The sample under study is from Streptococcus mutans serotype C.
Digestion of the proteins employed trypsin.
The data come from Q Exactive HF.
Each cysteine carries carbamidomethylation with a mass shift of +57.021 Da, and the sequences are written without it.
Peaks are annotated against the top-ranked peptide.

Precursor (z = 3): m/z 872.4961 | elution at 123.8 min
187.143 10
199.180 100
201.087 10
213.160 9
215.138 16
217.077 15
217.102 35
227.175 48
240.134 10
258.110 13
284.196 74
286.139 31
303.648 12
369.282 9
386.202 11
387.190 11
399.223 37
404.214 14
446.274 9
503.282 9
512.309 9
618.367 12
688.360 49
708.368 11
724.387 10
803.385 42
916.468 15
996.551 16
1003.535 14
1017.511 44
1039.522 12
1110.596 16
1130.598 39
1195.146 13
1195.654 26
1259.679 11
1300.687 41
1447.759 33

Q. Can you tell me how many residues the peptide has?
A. Number of residues: 25.

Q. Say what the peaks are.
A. y3 +QEK 404.214, y4 +V 503.282, y6 +GQ 688.360, y7 +D 803.385, y8 +L 916.468, y9 +T 1017.511, y10 +L 1130.598, y12 +GI 1300.687, y13 +F 1447.759, y13²⁺ 724.387, y23²⁺ 1195.146, b2 +LL 227.175, b3 +G 284.196, b5 +ID 512.309, y3-H2O 386.202, y3-NH3 387.190, a2 199.180, internal LT-CO 187.143, internal LT 215.138, internal QE 258.110, internal GID 286.139, internal LGID 399.223, internal IKFG 446.274, y23²⁺ iso1 1195.654

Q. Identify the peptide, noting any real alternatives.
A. {"LLGIDLGGTSIKFGILTLDGQVQEK": 0.99}